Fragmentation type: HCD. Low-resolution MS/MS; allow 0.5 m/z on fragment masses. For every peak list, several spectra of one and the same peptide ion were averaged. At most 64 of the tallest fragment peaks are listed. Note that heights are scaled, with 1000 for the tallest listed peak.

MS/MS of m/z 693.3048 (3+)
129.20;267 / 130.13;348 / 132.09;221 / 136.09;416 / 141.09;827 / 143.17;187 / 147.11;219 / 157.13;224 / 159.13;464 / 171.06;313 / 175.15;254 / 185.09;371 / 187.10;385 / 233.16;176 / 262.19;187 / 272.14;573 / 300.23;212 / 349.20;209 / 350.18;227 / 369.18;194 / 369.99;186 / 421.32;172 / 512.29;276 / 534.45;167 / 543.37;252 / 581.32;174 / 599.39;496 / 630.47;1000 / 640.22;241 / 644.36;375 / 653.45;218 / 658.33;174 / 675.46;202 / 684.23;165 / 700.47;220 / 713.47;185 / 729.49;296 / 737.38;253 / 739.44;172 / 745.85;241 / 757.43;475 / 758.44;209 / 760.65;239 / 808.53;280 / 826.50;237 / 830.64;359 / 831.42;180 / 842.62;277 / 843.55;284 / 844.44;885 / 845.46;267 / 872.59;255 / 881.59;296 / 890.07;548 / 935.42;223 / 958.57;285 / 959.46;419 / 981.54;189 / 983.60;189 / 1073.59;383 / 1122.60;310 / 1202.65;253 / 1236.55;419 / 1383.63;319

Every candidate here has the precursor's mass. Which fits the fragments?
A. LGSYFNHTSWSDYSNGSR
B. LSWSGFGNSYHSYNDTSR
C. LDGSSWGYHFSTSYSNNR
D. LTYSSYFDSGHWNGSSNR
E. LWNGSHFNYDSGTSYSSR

E, peptide LWNGSHFNYDSGTSYSSR.

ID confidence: very high
Peak identities: {"y1+": 175.15, "y2+": 262.19, "y3+": 349.20, "y4+": 512.29, "y5+": 599.39, "y6+": 700.47, "y7+": 757.43, "y8+": 844.44, "y9+": 959.46, "y10+": 1122.60, "y11+": 1236.55, "y12+": 1383.63, "y16++": 890.07, "b2+": 300.23, "y1-H2O+": 157.13, "y5-H2O+": 581.32, "y7-H2O+": 739.44, "y8-H2O+": 826.50, "a2+": 272.14, "immonium Y": 136.09, "immonium W": 159.13, "y7+ isotope": 758.44, "y8+ isotope": 845.46}